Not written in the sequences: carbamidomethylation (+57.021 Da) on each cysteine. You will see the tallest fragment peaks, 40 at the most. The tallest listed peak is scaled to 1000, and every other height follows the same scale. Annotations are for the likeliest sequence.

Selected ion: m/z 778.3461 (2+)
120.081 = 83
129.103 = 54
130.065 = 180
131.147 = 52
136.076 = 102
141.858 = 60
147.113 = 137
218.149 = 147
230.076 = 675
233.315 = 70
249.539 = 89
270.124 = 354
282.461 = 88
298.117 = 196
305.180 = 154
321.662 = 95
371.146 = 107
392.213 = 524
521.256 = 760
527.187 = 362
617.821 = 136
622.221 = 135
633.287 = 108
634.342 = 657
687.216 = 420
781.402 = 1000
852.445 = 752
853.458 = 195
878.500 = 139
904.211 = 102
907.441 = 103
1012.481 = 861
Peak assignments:
- 147.113: y1+ +K
- 218.149: y2+ +A
- 305.180: y3+ +S
- 392.213: y4+ +S
- 521.256: y5+ +E
- 634.342: y6+ +L
- 781.402: y7+ +F
- 852.445: y8+ +A
- 1012.481: y9+ +C
- 129.103: y1-H2O+
- 298.117: b2-NH3+
- 527.187: b4-NH3+
- 687.216: b5-NH3+
- 230.076: int(N[Deamidated]N)
- 120.081: Imm-F
Interpretation: QWN[Deamidated]NCAFLESSAK (55%) or QWNN[Deamidated]CAFLESSAK (20%) or Q[Deamidated]WNNCAFLESSAK (20%)
Measured neutral mass: 1554.678 Da

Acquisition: The sample material stems from Homo sapiens. Omental adipose tissue proteins were digested, 15 µg loaded per run, and analysed by label-free LC-MS/MS on a Q Exactive. Recorded for this sample: material: omental adipose tissue; method: label-free, Q Exactive. Enzymatic digestion was performed using trypsin. The technique used to fragment the peptides was HCD.